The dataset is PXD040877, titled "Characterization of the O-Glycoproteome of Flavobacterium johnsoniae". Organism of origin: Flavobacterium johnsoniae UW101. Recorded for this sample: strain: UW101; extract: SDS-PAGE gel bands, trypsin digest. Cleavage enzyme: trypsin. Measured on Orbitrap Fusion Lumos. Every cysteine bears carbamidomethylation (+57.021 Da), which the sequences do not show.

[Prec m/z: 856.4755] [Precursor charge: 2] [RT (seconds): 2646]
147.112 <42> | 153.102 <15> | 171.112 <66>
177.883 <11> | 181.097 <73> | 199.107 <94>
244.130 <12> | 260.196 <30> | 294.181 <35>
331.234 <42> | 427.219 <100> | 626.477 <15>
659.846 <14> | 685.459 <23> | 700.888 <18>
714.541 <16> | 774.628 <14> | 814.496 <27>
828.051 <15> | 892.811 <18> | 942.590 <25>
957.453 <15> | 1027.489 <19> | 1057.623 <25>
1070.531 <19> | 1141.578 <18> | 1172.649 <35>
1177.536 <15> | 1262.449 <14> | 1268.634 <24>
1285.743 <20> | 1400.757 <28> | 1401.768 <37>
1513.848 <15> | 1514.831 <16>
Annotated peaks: y1 +K 147.112; y2 +I 260.196; y3 +A 331.234; y6 +LQI 685.459; y7 +E 814.496; y8 +K 942.590; y9 +D 1057.623; y10 +D 1172.649; y11 +L 1285.743; y12 +D 1400.757; y12++ 700.888; y13 +I 1513.848; b2 +(+26)-AT 199.107; b4 +ID 427.219; b9 1027.489; b11 +LQ 1268.634; b2-H2O 181.097; b3-H2O 294.181; a2 171.112; int(DK) 244.130; y12 13C 1401.768
Candidate: (+26)-ATIDLDDKELQIAIK, 0.85
Modified residues: an acetaldehyde adduct on the N-terminus
Monoisotopic mass: 1710.9404 Da
Mass error: -2.3 ppm
Intensity explained: 79%
Source protein: Outer membrane transport energization protein ExbD (Fjoh_0492, A5FMP3)
Residues: 158-172
Neutral mass: 1710.936 Da
Order not shown by the fragments: A1-T2, L10-Q11